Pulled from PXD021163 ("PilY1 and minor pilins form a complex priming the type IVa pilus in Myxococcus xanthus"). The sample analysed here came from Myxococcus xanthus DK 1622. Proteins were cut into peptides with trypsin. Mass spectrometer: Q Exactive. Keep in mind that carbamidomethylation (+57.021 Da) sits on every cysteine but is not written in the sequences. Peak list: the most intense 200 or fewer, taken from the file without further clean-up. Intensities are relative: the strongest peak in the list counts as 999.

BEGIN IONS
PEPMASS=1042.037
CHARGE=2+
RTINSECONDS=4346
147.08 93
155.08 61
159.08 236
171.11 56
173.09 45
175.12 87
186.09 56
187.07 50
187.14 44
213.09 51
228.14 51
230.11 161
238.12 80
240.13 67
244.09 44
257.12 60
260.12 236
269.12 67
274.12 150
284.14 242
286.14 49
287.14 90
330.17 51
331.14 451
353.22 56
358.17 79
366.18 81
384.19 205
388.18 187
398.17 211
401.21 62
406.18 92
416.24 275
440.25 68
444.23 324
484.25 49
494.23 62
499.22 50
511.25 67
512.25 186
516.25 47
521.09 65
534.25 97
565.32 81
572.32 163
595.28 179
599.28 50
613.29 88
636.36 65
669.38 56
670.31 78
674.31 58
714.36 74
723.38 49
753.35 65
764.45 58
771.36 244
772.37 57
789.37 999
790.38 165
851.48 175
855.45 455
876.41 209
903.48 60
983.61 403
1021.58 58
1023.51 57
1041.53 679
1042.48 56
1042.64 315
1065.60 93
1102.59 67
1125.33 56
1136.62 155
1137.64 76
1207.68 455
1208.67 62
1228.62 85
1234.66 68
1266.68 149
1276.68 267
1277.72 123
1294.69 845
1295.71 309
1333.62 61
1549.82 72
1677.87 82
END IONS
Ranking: {"ICGLKPWPLAASPGTQGATGT": "99%"}
Calculated mass: 2082.0568 Da; Share of listed intensity explained: 65%; Backbone bonds with an ion: 13 of 20; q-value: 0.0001; Organism: Myxococcus xanthus; Observed mass: 2082.059 Da; Order not fixed by the main ion series: I1-C2, P8-L9, P13-T15, G17-A18, T19-T21
Ion assignments:
int PG	155.08
y2-H2O	159.08
int GL	171.11
int AT	173.09
int QG	186.09
int TQ	230.11
int QGA	257.12
y3-H2O	260.12
int GTQ-H2O	269.12
b2	274.12
int PW	284.14
int GTQ	287.14
b3	331.14
int PLAA	353.22
int TQGA	358.17
int PGTQ	384.19
y5-H2O	388.18
a4	416.24
int PLAAS	440.25
b4	444.23
int PGTQGA	512.25
y6-H2O	516.25
y6	534.25
b5	572.32
int PWPLAA	636.36
b6	669.38
y8-H2O	674.31
y9-H2O	771.36
y9-H2O M+1	772.37
y9	789.37
y9 M+1	790.38
b7	855.45
y10	876.41
b18²⁺	903.48
b9	1065.60
b10	1136.62
b11	1207.68
b11 M+1	1208.67
y14	1228.62
b12-H2O	1276.68
b12	1294.69
b12 M+1	1295.71
b15	1549.82
b16	1677.87